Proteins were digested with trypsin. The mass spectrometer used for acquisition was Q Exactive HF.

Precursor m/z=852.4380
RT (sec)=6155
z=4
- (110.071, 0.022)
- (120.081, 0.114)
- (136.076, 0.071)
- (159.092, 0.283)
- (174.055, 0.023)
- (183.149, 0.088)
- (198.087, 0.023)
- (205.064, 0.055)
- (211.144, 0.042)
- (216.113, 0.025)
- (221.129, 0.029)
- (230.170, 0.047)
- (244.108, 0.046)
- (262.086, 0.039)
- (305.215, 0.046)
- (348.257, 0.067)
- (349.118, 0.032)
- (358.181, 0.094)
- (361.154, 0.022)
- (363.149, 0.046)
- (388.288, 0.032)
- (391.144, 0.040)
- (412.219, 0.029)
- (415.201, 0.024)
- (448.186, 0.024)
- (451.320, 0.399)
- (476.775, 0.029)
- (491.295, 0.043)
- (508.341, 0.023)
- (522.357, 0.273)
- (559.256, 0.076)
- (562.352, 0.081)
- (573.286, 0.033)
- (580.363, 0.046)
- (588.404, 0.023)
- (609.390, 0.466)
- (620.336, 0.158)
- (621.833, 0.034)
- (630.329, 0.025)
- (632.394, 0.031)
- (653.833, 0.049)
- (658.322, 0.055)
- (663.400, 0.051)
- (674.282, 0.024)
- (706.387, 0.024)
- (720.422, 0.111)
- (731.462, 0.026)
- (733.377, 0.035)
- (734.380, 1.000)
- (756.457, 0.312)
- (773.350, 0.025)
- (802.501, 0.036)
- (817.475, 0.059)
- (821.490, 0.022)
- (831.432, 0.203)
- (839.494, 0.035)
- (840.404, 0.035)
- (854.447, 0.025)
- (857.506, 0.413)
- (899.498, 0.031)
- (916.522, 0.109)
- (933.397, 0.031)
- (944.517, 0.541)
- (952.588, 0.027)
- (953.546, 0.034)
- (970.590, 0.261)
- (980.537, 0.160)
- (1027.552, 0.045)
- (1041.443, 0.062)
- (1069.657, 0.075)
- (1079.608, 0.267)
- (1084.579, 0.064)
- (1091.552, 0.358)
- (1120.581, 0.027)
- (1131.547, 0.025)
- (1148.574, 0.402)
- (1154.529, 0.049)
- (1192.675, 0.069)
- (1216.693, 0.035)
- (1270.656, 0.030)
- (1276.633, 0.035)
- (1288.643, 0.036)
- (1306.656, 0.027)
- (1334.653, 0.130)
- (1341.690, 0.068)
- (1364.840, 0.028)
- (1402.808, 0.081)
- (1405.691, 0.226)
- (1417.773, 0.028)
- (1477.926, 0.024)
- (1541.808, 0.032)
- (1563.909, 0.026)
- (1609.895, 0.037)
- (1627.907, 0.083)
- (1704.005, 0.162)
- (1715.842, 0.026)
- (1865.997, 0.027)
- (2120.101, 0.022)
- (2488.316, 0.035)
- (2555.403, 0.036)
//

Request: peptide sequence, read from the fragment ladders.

Precursor (4+) at m/z 852.4380: neutral mass 3405.723 Da.

The y ions, taken from the C-terminus, build up from water plus a proton (19.018):
y1 451.320: +432.302 = K(+304.21)
y2 522.357: +71.037 = A
y3 609.390: +87.033 = S
y4 756.457: +147.067 = F
y5 857.506: +101.049 = T
y6 970.590: +113.084 = L/I
y7 1069.657: +99.067 = V
y8 1216.693: +147.036 = M(+15.99)
y10 1417.773: +201.080 = maybe N + S; order not shown
y12 1627.907: +210.134 = maybe L/I + P; order not shown
Delta mass, final y ion to intact peptide (MH+): 1778.82 = a stretch that the mass alone does not identify

b series, read from the N-terminus, beginning at a proton (1.007):
b1 491.295: +490.288 = W with the terminal +304.21
b2 620.336: +129.041 = E
b3 734.380: +114.044 = N
b4 831.432: +97.052 = P
b5 944.517: +113.085 = L/I
b6 1091.552: +147.035 = M(+15.99)
b7 1148.574: +57.022 = G
b8 1334.653: +186.079 = W
b9 1405.691: +71.038 = A

From b 1405.691, y 1627.907 and the neutral mass: 374.14 = a stretch that the mass alone does not identify

These singly charged ions give only part of the sequence: [TMTpro]-WENPLM[Oxidation]GWA{374.14}{210.134}{201.080}M[Oxidation]VLTFSAK[TMTpro]. L is written for L/I.

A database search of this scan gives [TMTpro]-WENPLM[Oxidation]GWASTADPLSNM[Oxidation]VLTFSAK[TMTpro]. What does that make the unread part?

STAD accounts for the 374.14 gap (calc. 374.144).
PL accounts for the 210.134 gap (calc. 210.137).
SN accounts for the 201.080 gap (calc. 201.075).
Peptide mass: 3405.723 Da (calculated).

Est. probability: 99%
Matched peaks:
120.081,F immonium
159.092,W immonium
183.149,internal PL-CO
205.064,internal M[Oxidation]G
211.144,internal PL
216.113,internal GW-CO
244.108,internal GW
262.086,internal NM[Oxidation]
305.215,intact tag
349.118,internal SNM[Oxidation]
358.181,internal PLM[Oxidation]
361.154,internal NM[Oxidation]V
391.144,internal M[Oxidation]GW
412.219,internal PLSN
415.201,internal PLM[Oxidation]G
448.186,internal SNM[Oxidation]V
451.320,y1
491.295,b1
522.357,y2
559.256,internal PLSNM[Oxidation]
609.390,y3
620.336,b2
658.322,internal PLSNM[Oxidation]V
706.387,a3
734.380,b3
756.457,y4
831.432,b4
839.494,y5-H2O
857.506,y5
916.522,a5
944.517,b5
952.588,y6-H2O
970.590,y6
1027.552,b6-CH4SO
1069.657,y7
1084.579,b7-CH4SO
1091.552,b6
1120.581,a7
1131.547,b7-NH3
1148.574,b7
1216.693,y8
1270.656,b8-CH4SO
1306.656,a8
1334.653,b8
1341.690,b9-CH4SO
1405.691,b9
1417.773,y10
1563.909,y12-CH4SO
1609.895,y12-H2O
1627.907,y12
1715.842,b13-CH4SO